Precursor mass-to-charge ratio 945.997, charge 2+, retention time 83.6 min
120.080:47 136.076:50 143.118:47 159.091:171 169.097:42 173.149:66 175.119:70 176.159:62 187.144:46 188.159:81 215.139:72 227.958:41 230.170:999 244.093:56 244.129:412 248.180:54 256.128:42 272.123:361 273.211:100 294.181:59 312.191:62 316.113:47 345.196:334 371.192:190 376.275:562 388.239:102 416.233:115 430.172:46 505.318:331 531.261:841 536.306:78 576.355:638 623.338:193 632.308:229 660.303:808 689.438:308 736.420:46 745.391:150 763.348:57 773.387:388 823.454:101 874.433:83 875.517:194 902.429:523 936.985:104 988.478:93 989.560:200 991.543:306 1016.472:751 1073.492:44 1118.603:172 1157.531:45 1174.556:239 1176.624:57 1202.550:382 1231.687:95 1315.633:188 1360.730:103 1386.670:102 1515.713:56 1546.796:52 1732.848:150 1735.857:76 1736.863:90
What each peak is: y1 +K[+229.1629] (376.275), y2 +E (505.318), y3 +A (576.355), y4 +I (689.438), y5 +W (875.517), y6 +N (989.560), y7 +E (1118.603), y8 +I (1231.687), y9 +E (1360.730), y11 +AD (1546.796), b1 +[+229.1629]-D (345.196), b2 +A (416.233), b3 +D (531.261), b4 +E (660.303), b5 +I (773.387), b6 +E (902.429), b7 +N (1016.472), b8 +W (1202.550), b9 +I (1315.633), b10 +A (1386.670), b11 +E (1515.713), a2 (388.239), a4 (632.308), a5 (745.391), a6 (874.433), a7 (988.478), a8 (1174.556), parent-H2O²⁺ (936.985), internal EN (244.093), internal ADE (316.113), internal ENW (430.172), imm(W) (159.091), cleaved tag (230.170)
Assignment: [+229.1629]-DADEIENWIAEK[+229.1629] [confident]
Modifications: a TMT 6/10/11-plex tag on the N-terminus and a TMT 6/10/11-plex tag on K12
Chemical formula: C78[13C]8H133N17[15N]2O28
Matched intensity: 75%
Protein: Spectrin alpha chain (alpha-Spec, P13395)
Protein positions: 1507-1518
Taxon: Drosophila melanogaster
Residues whose order the peaks leave open: none

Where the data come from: The biological material was derived from Drosophila melanogaster. Experimental condition: material: embryos; time: 18-24 h after egg laying; extract: anti-HA immunoprecipitation; mixed conditions: BRWD3-HA IP and Oregon-R control IP, 3 replicates each. Digest: trypsin. Mass spectrometer Orbitrap Fusion, fragmentation HCD.